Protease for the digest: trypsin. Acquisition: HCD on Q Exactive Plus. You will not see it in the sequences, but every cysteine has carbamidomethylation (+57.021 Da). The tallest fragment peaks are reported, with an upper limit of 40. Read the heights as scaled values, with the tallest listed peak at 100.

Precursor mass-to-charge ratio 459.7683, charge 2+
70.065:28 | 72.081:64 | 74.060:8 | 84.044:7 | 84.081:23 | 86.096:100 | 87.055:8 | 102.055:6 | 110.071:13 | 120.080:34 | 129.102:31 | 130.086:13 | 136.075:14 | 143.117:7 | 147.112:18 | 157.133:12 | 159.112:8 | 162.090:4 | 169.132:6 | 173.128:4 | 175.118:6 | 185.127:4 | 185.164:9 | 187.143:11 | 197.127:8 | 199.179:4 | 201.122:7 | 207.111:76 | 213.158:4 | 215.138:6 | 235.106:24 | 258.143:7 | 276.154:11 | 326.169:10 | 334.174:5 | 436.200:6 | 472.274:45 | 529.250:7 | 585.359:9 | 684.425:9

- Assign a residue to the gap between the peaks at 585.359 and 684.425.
  The difference is 99.066, which corresponds to valine (V), residue mass 99.068.

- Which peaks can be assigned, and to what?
  147.112 is y1 | 276.154 is y2 | 472.274 is y4 | 585.359 is y5 | 684.425 is y6 | 235.106 is b2 | 334.174 is b3 | 129.102 is y1-H2O | 130.086 is y1-NH3 | 258.143 is y2-H2O | 207.111 is a2 | 169.132 is int PV-CO | 185.164 is int VI-CO | 197.127 is int PV | 213.158 is int VI | 326.169 is int PVE | 70.065 is imm. P | 72.081 is imm. V | 84.044 is imm. E-H2O | 84.081 is imm. K-NH3 | 86.096 is imm. L/I | 102.055 is imm. E | 120.080 is imm. F

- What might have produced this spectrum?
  {"SFVIPVEK": 0.99}

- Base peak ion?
  The ion imm. L/I accounts for m/z 86.096: the immonium ion of leucine or isoleucine.

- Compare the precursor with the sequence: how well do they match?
  m/z (calc) = 459.7684; error = -0.2 ppm.

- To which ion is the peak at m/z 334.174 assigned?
  Assignment for m/z 334.174: b3, i.e. the first 3 residues (SFV), charge 1+.